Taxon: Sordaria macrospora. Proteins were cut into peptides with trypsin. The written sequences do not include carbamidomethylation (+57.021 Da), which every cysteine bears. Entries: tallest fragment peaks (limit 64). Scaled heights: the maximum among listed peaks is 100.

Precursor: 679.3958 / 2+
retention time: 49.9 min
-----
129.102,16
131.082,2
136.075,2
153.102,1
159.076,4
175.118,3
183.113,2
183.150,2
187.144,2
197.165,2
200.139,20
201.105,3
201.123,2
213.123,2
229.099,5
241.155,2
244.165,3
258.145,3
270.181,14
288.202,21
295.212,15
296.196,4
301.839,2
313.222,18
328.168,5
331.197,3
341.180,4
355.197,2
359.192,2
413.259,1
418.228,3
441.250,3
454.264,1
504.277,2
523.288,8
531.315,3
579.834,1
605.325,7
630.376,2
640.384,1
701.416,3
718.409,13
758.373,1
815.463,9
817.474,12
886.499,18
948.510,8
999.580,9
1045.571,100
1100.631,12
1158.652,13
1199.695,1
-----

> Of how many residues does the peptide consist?
A total of 12 residues.

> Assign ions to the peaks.
| m/z | ion |
|---|---|
| 175.118 | y1 +R |
| 288.202 | y2 +L |
| 504.277 | y4 +TD |
| 605.325 | y5 +T |
| 718.409 | y6 +I |
| 817.474 | y7 +V |
| 948.510 | y8 +M |
| 1045.571 | y9 +P |
| 523.288 | y9++ |
| 1158.652 | y10 +L |
| 579.834 | y10++ |
| 200.139 | b2 +AK |
| 313.222 | b3 +L |
| 640.384 | b6 +PMV |
| 183.113 | b2-NH3 |
| 295.212 | b3-H2O |
| 296.196 | b3-NH3 |
| 201.105 | internal-PM-CO |
| 229.099 | internal-PM |
| 328.168 | internal-PMV |
| 441.250 | internal-LPMV |

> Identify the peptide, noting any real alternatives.
1) AKLPMVITTDLR (secure, 99%)

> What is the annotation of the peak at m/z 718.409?
At m/z 718.409 the ion is y6, which denotes the last 6 residues (ITTDLR), charge 1+.